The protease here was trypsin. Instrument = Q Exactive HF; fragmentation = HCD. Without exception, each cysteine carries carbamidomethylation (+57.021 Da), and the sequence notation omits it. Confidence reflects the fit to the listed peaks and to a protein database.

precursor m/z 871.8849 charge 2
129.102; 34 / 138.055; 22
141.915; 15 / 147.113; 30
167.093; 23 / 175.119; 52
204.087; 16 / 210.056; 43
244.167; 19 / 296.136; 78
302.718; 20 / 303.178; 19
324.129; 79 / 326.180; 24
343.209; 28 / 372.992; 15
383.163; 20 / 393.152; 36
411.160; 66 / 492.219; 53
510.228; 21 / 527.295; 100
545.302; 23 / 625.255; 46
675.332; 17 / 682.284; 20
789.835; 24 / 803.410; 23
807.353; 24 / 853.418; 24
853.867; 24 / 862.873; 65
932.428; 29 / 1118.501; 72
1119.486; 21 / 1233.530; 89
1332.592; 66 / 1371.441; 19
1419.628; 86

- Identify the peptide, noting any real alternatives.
  [Acetyl]-SGHSVDGEEQSSSAPAR
Chance of being right: 99%

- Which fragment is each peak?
  y1 = 175.12 | a3 = 296.14 | b3 = 324.13 | y3-17 = 326.18 | y3 = 343.21 | a4 = 383.16 | b4-18 = 393.15 | b4 = 411.16 | b5-18 = 492.22 | b5 = 510.23 | b6 = 625.26 | y7 = 675.33 | b7 = 682.28 | y8 = 803.41 | y16(2+) = 807.35 | precursor-18(2+) = 862.87 | y9 = 932.43 | y11 = 1118.50 | y12 = 1233.53 | y13 = 1332.59 | y14 = 1419.63

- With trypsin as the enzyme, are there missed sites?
  Zero missed sites.

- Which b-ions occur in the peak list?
  b3, b4, b5, b6 and b7.

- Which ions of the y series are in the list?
  y1, y3, y7, y8, y9, y11, y12, y13, y14 and y16.